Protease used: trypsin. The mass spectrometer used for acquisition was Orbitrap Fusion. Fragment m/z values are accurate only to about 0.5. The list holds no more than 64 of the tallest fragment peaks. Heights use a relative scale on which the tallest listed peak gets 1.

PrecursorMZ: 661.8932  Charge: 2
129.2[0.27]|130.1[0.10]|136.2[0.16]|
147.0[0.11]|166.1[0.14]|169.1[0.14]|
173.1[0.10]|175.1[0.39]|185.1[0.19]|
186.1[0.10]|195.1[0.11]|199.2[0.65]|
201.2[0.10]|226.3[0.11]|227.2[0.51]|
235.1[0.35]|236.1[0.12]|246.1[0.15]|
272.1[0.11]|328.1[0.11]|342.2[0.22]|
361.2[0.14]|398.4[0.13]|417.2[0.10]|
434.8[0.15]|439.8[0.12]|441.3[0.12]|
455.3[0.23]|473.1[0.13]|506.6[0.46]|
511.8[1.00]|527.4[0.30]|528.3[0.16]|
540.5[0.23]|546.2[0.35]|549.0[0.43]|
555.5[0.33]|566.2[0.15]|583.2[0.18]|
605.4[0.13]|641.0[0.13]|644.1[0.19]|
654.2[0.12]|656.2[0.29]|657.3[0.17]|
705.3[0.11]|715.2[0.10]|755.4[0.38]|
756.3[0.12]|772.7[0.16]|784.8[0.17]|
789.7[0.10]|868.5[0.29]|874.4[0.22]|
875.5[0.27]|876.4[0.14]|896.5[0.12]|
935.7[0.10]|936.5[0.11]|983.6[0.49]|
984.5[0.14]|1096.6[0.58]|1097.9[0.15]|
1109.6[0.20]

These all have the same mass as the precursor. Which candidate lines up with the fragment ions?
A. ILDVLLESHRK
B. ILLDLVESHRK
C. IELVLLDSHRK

The answer is B.

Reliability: confident, 99%
Fragment assignments: 129.2 y1-H2O+, 147.0 y1+, 199.2 a2+, 227.2 b2+, 434.8 y7++, 455.3 b4+, 527.4 y4+, 549.0 y9++, 605.4 y10++, 656.2 y5+, 657.3 y5+ iso1, 755.4 y6+, 756.3 y6+ iso1, 868.5 y7+, 983.6 y8+, 984.5 y8+ iso1, 1096.6 y9+